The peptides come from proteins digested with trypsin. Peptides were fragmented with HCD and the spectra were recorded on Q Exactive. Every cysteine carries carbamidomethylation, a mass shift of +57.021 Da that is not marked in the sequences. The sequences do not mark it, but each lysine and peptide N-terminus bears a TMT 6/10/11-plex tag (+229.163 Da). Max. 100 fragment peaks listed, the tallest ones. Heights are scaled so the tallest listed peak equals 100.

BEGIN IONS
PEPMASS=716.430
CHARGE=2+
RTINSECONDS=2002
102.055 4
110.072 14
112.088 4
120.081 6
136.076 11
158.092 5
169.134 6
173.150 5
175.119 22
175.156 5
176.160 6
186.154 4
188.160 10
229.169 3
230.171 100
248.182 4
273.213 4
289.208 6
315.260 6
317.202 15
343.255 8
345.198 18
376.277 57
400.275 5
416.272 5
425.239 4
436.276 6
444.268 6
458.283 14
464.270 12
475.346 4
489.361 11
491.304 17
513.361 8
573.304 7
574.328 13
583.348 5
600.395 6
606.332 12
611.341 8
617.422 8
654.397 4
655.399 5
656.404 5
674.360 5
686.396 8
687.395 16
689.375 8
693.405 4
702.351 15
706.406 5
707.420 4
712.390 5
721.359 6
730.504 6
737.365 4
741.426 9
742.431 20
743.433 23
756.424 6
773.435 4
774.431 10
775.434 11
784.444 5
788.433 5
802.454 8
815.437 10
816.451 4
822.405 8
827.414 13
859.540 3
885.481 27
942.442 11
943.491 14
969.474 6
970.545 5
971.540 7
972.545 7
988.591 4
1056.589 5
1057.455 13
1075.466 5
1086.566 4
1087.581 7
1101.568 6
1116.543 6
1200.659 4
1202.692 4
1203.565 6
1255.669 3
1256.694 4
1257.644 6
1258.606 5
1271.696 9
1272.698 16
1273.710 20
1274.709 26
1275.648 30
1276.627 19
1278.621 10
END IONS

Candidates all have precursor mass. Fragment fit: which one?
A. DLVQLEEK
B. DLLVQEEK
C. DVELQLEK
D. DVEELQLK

DVEELQLK, candidate D. b and y ions matched in the spectrum: 4 for A, 4 for B, 8 for C and 13 for D.

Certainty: 99%
Matched peaks:
mz,ion
102.055,imm(E)
230.171,tag ion
317.202,a1
345.198,b1
376.277,y1
416.272,a2
444.268,b2
489.361,y2
573.304,b3
600.395,y3-NH3
617.422,y3
674.360,a4
702.351,b4
707.420,prec-H2O²⁺
730.504,y4
815.437,b5
859.540,y5
943.491,b6
988.591,y6
1056.589,b7
Looks chimeric with: SFFTDDDK (2+), giving b2 464.270, y2 491.304, y3 606.332, b3 611.341, b4 712.390, y4 721.359, y5 822.405, b5 827.414, b6 942.442, y6 969.474, y7 1116.543